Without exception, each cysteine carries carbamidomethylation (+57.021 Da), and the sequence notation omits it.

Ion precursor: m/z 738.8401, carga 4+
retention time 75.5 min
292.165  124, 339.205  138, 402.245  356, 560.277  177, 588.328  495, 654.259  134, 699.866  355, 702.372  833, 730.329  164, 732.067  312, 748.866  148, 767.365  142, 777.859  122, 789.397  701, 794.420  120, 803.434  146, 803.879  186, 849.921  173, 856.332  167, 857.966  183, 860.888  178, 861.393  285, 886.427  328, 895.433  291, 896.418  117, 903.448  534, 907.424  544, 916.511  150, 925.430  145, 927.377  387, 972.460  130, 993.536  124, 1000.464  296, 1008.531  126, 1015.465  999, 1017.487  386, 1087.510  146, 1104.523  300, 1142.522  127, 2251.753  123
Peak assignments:
m/z 292.17: b2
m/z 402.25: y3
m/z 588.33: y4
m/z 654.26: b5
m/z 702.37: y5
m/z 789.40: y6
m/z 803.88: b14²⁺
m/z 856.33: b7
m/z 860.89: b15²⁺
m/z 861.39: b15²⁺ M+1
m/z 886.43: y7-NH3
m/z 903.45: y7
m/z 927.38: b8
m/z 1000.46: y8-NH3
m/z 1017.49: y8
m/z 1087.51: y9-NH3
m/z 1104.52: y9
Proposed sequence: YKDCSMAALTSHLQNQSNNSNWNLR
Est. probability: 0.90
Alternative assignments: none found
Formula: C122H190N40O42S2
Monoisotopic mass: 2951.3403 Da
Explained intensity: 54%
Observed mass: 2951.331 Da
Order not fixed by the main ion series: Y1-K2, D3-S5, M6-A7, L9-Q14, N23-R25

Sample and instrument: The sample originates from Homo sapiens. Recorded for this sample: treatment: SP1 motif DNA; method: label-free; reduction/alkylation: DTT and iodoacetamide. Proteins were proteolysed with trypsin. The data were collected using HCD fragmentation.